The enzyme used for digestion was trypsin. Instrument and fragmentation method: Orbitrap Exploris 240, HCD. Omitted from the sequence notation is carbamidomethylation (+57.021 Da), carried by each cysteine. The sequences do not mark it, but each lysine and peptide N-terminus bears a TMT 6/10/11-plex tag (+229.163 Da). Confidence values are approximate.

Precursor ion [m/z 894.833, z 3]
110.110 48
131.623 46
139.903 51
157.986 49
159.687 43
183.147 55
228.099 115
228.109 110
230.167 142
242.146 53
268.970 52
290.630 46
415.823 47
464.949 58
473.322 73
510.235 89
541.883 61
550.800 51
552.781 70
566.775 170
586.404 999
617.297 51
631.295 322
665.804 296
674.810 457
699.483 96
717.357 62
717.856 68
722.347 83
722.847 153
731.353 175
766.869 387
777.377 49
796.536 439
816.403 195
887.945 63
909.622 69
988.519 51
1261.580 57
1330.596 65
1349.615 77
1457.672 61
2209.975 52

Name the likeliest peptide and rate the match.
RGTDECAIESIAVAAIPIPKL (prob. 99%)

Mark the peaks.
230.167 is tag ion | 242.146 is int AVA | 510.235 is b7++ | 566.775 is b8++ | 586.404 is y3 | 631.295 is b9++ | 665.804 is b10-H2O++ | 674.810 is b10++ | 699.483 is y4 | 722.347 is b11-H2O++ | 731.353 is b11++ | 766.869 is b12++ | 796.536 is y5 | 816.403 is b13++ | 909.622 is y6 | 1261.580 is b9 | 1330.596 is b10-H2O

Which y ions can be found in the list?
y3, y4, y5 and y6.

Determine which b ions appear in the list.
b7, b8, b9, b10, b11, b12 and b13.

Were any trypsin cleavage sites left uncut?
Cleavage did not occur after R1 and K20; the total is 2.